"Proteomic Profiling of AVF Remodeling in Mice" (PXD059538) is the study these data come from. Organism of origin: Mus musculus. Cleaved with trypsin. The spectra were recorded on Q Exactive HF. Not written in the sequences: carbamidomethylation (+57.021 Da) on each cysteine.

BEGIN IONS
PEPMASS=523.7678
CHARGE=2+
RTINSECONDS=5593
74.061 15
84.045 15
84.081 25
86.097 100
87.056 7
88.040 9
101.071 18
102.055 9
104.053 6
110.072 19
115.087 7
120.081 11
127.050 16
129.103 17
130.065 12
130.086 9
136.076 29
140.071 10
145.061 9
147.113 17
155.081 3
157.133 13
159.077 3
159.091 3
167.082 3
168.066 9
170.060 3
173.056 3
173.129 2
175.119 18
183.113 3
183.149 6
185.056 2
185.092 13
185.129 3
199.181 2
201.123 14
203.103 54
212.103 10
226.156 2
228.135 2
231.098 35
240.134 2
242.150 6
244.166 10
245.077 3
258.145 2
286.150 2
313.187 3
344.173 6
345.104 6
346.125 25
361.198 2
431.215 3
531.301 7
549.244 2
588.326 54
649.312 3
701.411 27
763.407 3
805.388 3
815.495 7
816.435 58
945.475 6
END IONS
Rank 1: TEDIGGLWR, probability 99%
Modifications: none; Theoretical neutral mass: 1045.5193 Da; Mass error: +1.7 ppm; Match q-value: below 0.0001; Residues the ladder does not order: G6-L7
Fragment assignments:
Imm-L/I: 86.097
y7: 816.435
y5: 588.326
a2: 203.103
b2: 231.098
y6: 701.411
b3: 346.125
y1: 175.119
a1: 74.061
Imm-E-H2O: 84.045
Imm-E: 102.055
Imm-D: 88.040
y4: 531.301
y2-NH3: 344.173
y8: 945.475
internal ED: 245.077
Imm-W: 159.091
internal IGG: 228.135
y2: 361.198
y5-NH3²⁺: 286.150